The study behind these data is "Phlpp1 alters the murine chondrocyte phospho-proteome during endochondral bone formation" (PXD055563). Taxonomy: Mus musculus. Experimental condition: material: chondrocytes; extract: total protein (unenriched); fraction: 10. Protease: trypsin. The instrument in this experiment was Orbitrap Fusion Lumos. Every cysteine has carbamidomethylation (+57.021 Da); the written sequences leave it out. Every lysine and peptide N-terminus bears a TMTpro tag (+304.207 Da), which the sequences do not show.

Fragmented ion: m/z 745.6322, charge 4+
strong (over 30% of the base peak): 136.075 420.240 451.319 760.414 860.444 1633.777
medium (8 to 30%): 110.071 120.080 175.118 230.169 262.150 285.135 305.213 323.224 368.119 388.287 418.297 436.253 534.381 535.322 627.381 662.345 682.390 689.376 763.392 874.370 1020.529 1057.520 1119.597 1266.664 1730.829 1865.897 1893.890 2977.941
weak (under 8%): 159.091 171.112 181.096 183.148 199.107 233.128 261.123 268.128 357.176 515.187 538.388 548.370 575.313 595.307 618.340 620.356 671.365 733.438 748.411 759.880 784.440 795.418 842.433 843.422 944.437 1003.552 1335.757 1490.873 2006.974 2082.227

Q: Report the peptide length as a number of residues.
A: Residues: 24.

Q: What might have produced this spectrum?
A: DPTAAPYVFHDDPYLIPTSALESR
Confidence: 0.99

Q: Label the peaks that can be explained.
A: H immonium (110.071), F immonium (120.080), Y immonium (136.075), internal PT-CO (171.112), y1 (175.118), internal PT-H2O (181.096), internal PT (199.107), internal PY-CO (233.128), internal PY (261.123), y2 (262.150), internal FH (285.135), whole tag (305.213), internal PTSA (357.176), internal HDD (368.119), b1 (420.240), internal FHDD (515.187), y5 (575.313), b3 (618.340), y6 (662.345), b4-H2O (671.365), b4 (689.376), b11 2+ (759.880), b5 (760.414), y7 (763.392), y8-H2O (842.433), y8-NH3 (843.422), y8 (860.444), b7 (1020.529), b8 (1119.597), b9 (1266.664), b12 (1633.777), b13 (1730.829), a14 (1865.897), b14 (1893.890), b15 (2006.974)

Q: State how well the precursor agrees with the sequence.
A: Using the theoretical m/z of 745.6319, one obtains an error of +0.4 ppm.

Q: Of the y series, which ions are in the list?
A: y1, y2, y5, y6, y7 and y8.

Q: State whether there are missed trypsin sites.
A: None.

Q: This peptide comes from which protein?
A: Small ribosomal subunit protein mS39 (Ptcd3, Q14C51), residues 82 to 105.